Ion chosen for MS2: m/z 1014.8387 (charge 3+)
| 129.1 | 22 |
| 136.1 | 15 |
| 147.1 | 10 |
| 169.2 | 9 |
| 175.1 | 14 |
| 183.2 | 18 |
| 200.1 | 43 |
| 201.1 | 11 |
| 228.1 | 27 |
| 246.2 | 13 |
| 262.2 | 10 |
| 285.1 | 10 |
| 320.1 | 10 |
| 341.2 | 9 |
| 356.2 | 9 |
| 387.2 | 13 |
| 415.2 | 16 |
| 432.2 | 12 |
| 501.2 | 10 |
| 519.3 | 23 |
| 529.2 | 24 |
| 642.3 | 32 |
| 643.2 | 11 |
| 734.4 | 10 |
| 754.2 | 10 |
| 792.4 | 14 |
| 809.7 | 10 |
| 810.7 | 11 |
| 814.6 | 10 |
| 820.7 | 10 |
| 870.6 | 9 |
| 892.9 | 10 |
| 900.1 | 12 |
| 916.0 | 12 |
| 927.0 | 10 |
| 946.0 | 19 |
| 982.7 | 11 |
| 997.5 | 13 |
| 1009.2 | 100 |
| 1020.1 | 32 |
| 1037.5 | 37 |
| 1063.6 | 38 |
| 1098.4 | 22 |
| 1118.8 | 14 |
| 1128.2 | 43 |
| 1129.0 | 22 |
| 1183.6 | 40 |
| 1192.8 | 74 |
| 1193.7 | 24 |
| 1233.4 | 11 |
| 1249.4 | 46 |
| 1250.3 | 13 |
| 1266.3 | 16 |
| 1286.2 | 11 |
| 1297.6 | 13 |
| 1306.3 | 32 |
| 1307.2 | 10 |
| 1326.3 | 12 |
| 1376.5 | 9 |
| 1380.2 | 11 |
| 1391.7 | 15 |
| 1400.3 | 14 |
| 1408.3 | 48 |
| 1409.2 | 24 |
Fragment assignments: 147.1: y1 +K, 246.2: y2 +V, 519.3: y5 +SAD, 1037.5: y9, 820.7: y14^2+, 870.6: y15^2+ +V, 927.0: y16^2+ +L, 1020.1: y18^2+ +GE, 1063.6: y19^2+ +S, 1128.2: y20^2+ +E, 1192.8: y21^2+ +E, 1249.4: y22^2+ +L, 1408.3: y25^2+ +GFN, 228.1: b2 +QV, 285.1: b3 +G, 946.0: b17^2+, 129.1: y1-H2O, 501.2: y5-H2O, 1183.6: y21-H2O^2+, 529.2: b5-NH3, 642.3: b6-NH3, 200.1: a2, 415.2: b4-NH3 or y4-NH3, 432.2: y4 or b4, 1306.3: y23^2+ or b23^2+, 1009.2: parent-H2O^3+, 643.2: b6-NH3 iso1
Proposed peptides:
- QVGFNLEESGELVNLFNDPQRHSADVK [very high]
PTMs: none
Elemental formula: C132H204N38O45
Monoisotopic mass: 3041.4843 Da
Error: +3.3 ppm
Backbone bonds with an ion: 15 of 26
Observed mass: 3041.494 Da
Order not fixed by the main ion series: Q1-V2, F4-N5, G10-E11, N14-N17, P19-H22, S23-D25

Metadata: Cleavage enzyme: trypsin. The instrument in this experiment was Orbitrap Fusion; ions were fragmented by HCD. Fragment tolerance: 0.5 m/z.